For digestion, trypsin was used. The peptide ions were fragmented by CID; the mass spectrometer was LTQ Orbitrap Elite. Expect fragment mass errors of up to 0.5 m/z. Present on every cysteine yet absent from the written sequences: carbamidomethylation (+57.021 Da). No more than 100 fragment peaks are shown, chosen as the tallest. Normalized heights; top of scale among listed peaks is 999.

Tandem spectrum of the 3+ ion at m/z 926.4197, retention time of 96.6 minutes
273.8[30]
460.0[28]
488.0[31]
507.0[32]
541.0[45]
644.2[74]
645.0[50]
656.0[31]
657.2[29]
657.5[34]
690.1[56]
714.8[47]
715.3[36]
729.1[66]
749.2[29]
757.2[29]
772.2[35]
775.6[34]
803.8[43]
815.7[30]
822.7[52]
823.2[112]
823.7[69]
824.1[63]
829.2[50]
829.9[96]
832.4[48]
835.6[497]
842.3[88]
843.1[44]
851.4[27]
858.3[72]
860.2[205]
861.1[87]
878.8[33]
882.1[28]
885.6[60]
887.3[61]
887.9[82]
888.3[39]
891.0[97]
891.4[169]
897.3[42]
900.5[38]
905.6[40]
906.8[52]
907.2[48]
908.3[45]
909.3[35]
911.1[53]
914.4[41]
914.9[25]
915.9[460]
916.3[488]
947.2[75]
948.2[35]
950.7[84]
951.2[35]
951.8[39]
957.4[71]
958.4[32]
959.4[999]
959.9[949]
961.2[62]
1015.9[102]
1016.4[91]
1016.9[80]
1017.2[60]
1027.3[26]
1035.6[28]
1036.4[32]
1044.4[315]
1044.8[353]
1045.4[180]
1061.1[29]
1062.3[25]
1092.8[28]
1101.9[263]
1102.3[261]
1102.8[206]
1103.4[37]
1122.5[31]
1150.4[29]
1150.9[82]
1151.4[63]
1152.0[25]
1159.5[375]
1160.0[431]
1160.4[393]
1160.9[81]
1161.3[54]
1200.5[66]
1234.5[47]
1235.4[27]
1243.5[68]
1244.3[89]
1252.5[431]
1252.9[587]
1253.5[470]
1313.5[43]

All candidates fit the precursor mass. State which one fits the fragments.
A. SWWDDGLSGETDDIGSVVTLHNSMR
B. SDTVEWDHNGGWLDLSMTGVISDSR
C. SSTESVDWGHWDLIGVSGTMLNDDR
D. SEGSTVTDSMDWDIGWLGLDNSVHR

A. Matching b and y ions: 25 for A, 2 for B, 6 for C and 5 for D.

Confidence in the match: 99%
Annotation:
m/z 644.2: y5
m/z 858.3: y7
m/z 957.4: y8
m/z 1200.5: y11
m/z 657.5: y12(2+)
m/z 823.2: y15(2+)
m/z 887.9: y16(2+)
m/z 916.3: y17(2+)
m/z 959.4: y18(2+)
m/z 1015.9: y19(2+)
m/z 1044.8: y20(2+)
m/z 1101.9: y21(2+)
m/z 1160.0: y22(2+)
m/z 1252.9: y23(2+)
m/z 835.6: y23(3+)
m/z 690.1: b5
m/z 860.2: b7
m/z 1234.5: b11
m/z 950.7: y18-18(2+)
m/z 842.3: b7-18
m/z 1150.9: y22-18(2+) or y22-17(2+)
m/z 843.1: b7-18 isotope
m/z 861.1: b7 isotope
m/z 958.4: y8 isotope
m/z 1235.4: b11 isotope